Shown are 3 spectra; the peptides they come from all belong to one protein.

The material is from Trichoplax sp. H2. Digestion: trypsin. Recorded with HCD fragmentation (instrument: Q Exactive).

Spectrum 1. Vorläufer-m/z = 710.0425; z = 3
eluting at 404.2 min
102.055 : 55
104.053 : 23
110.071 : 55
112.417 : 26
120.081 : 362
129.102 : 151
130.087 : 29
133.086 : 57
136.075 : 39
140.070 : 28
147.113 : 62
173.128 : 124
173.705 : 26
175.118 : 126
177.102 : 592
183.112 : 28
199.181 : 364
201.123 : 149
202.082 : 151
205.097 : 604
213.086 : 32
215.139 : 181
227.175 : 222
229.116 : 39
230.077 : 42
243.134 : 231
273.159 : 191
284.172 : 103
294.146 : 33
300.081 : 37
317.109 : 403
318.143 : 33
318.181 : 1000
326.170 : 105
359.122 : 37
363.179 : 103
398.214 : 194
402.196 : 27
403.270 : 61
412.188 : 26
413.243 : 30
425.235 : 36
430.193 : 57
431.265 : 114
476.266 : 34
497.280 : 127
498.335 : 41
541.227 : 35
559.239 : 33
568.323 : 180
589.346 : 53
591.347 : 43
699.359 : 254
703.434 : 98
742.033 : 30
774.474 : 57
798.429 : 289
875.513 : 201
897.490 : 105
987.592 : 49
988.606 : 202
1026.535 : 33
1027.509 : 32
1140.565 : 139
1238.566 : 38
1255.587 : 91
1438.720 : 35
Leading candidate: GFLILETVDNEVVMAVNHK, 99%
Annotated peaks: 147.113 = y1, 284.172 = y2, 398.214 = y3, 497.280 = y4, 568.323 = y5, 699.359 = y6, 798.429 = y7, 897.490 = y8, 1026.535 = y9, 1140.565 = y10, 205.097 = b2, 318.181 = b3, 431.265 = b4, 129.102 = y1-H2O, 130.087 = y1-NH3, 1238.566 = y11-NH3, 177.102 = a2, 403.270 = a4, 173.128 = internal-TV-CO, 183.112 = internal-TV-H2O, 199.181 = internal-LI-CO, 201.123 = internal-TV, 215.139 = internal-LE-CO, 227.175 = internal-LI, 229.116 = internal-EV, 230.077 = internal-DN, 243.134 = internal-LE, 359.122 = internal-DNE, 102.055 = Imm-E, 104.053 = Imm-M, 110.071 = Imm-H, 120.081 = Imm-F
Probable second peptide in the scan: SNDILTAIILGMR, charge 2, m/z 708.90; its peaks: 175.118 = y1, 202.082 = b2, 317.109 = b3, 363.179 = y3, 430.193 = b4, 476.266 = y4, 589.346 = y5

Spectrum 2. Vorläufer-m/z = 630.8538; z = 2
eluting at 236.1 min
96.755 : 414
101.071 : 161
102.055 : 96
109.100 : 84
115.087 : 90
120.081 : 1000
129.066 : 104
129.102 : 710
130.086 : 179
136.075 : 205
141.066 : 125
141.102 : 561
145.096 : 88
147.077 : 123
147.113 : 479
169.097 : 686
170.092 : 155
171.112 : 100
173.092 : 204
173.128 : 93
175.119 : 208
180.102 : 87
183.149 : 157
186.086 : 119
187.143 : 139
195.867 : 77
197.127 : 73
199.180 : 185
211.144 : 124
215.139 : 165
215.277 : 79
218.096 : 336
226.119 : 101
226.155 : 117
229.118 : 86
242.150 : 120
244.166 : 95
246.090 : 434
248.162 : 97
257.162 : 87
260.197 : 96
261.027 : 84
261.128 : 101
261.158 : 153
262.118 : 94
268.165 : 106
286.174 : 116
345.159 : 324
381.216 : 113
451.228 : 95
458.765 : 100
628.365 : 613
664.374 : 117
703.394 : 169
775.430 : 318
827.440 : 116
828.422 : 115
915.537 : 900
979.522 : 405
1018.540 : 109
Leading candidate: APIGFFPPSVTK, 99%
Annotated peaks: 147.113 = y1, 248.162 = y2, 628.365 = y6, 775.430 = y7, 979.522 = y9, 169.097 = b2, 827.440 = b8, 129.102 = y1-H2O, 130.086 = y1-NH3, 141.102 = a2, 268.165 = internal-PIG, 120.081 = Imm-F

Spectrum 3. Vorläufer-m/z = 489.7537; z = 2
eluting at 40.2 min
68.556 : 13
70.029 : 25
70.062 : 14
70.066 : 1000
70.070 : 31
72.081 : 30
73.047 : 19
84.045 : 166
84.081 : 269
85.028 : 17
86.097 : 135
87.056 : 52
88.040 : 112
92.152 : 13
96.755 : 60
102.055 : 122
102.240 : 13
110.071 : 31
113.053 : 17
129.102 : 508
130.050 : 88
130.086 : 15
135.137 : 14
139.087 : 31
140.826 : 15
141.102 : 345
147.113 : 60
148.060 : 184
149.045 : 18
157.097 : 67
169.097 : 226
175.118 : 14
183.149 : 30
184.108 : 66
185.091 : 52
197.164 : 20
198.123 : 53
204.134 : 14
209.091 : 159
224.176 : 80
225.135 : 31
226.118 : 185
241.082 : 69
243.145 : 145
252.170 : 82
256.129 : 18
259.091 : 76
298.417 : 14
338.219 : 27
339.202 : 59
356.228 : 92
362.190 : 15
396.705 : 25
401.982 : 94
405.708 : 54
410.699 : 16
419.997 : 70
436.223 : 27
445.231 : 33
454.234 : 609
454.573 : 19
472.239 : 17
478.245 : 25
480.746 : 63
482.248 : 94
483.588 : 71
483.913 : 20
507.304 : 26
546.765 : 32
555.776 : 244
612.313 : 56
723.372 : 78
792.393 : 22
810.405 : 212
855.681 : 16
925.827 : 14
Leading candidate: APSTDRFGK, 99%
Annotated peaks: 147.113 = y1, 204.134 = y2, 507.304 = y4, 723.372 = y6, 362.190 = y6(2+), 810.405 = y7, 405.708 = y7(2+), 454.234 = y8(2+), 169.097 = b2, 256.129 = b3, 129.102 = y1-H2O, 130.086 = y1-NH3, 792.393 = y7-H2O, 396.705 = y7-H2O(2+), 445.231 = y8-H2O(2+), 141.102 = a2, 480.746 = precursor-H2O(2+), 157.097 = internal-PS-CO, 185.091 = internal-PS, 70.066 = Imm-P, 84.081 = Imm-K-NH3, 88.040 = Imm-D

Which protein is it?
VPS10 domain-containing protein (TRIADDRAFT_58583, B3S339, Trichoplax adhaerens).

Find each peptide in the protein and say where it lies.
GFLILETVDNEVVMAVNHK (356-374), APIGFFPPSVTK (433-444), APSTDRFGK (458-466).

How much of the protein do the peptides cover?
40 of 815 amino acid residues (5%).